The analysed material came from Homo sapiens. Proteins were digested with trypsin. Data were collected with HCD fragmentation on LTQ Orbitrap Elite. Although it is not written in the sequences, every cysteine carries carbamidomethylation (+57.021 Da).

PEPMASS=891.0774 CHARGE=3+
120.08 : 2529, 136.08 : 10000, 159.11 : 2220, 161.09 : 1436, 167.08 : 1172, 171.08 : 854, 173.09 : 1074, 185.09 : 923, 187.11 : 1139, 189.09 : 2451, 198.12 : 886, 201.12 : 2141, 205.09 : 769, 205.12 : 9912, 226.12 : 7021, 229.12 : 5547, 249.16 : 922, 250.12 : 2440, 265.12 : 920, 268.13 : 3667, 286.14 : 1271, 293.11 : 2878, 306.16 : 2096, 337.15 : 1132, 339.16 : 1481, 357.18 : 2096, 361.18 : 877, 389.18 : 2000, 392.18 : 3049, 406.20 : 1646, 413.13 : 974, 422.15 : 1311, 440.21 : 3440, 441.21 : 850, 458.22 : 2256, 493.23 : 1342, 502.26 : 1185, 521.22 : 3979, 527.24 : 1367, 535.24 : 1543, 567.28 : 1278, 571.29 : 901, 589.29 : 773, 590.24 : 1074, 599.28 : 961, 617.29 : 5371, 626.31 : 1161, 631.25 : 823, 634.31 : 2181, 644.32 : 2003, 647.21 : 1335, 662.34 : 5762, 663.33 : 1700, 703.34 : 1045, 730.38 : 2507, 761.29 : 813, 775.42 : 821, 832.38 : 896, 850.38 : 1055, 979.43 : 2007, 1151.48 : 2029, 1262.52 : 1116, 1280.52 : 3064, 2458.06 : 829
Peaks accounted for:
136.08,Y immonium
161.09,internal ST-CO
167.08,internal PS-H2O
171.08,internal ST-H2O
173.09,internal TA
185.09,internal PS
187.11,y(2)-H2O
189.09,internal ST
198.12,internal PQ-CO
201.12,a(2)
205.12,y(2)
226.12,internal PQ
229.12,b(2)
265.12,internal EY-CO
268.13,internal PST-H2O
286.14,internal PST
293.11,internal EY
306.16,y(3)
357.18,internal PSTA
389.18,internal PQY
392.18,b(3)
406.20,internal YEL
422.15,internal EYE
458.22,internal PSTAT
493.23,a(4)
502.26,internal PQYL
521.22,b(4)
535.24,internal EYEL
617.29,internal PQYLD
634.31,b(5)
644.32,y(7)-H2O
662.34,y(7)
703.34,b(6)-H2O
730.38,internal PQYLDL
775.42,y(8)
832.38,b(7)-H2O
850.38,b(7)
979.43,b(8)
1151.48,b(10)
1262.52,b(11)-H2O
1280.52,b(11)
Ranked matches: {"VEYELSEEGDEPQYLDLPSTATSV": "99%"}
PTMs: none | Molecular formula: C116H175N25O47 | Error: +1.2 ppm | Cleavages seen: 12 of 23 | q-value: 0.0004 | Protein match: Fibronectin (FN1, P02751) | Protein positions: 752-775 | Measured neutral mass: 2670.210 Da